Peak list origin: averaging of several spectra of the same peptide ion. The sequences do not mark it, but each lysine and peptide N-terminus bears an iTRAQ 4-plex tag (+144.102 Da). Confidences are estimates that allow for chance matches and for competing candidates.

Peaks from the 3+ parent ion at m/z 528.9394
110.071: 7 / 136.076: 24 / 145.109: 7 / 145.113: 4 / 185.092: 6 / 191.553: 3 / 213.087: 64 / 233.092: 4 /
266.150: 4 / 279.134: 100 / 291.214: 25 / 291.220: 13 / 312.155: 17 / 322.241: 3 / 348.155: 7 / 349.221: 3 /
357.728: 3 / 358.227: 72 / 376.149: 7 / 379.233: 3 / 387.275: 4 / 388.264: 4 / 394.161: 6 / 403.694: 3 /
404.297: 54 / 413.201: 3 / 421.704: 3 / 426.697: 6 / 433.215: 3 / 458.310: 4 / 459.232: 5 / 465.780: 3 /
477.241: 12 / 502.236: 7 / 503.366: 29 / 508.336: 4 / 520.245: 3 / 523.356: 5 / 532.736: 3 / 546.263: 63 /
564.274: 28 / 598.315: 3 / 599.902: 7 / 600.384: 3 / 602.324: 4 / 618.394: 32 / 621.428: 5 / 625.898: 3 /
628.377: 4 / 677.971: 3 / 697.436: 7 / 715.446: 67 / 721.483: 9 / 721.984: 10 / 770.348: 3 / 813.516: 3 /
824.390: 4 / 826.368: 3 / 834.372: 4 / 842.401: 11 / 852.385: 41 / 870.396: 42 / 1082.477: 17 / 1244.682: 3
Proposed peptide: M[+15.9949]M[+15.9949]NSVMPDVLK
Estimated probability: 0.70
Other candidates: M[+15.9949]MNSVM[+15.9949]PDVLK (0.20); MM[+15.9949]NSVM[+15.9949]PDVLK (0.05)
Ion assignments for the first candidate:
291.214 y1
404.297 y2
503.366 y3
618.394 y4
715.446 y5
358.227 y5 2+
387.275 y2-NH3
600.384 y4-H2O
697.436 y5-H2O
349.221 y5-H2O 2+
185.092 int PD-CO
213.087 int PD
312.155 int PDV
145.109 whole tag

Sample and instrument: Species of origin: Plasmodium falciparum. Peptides were fragmented with HCD.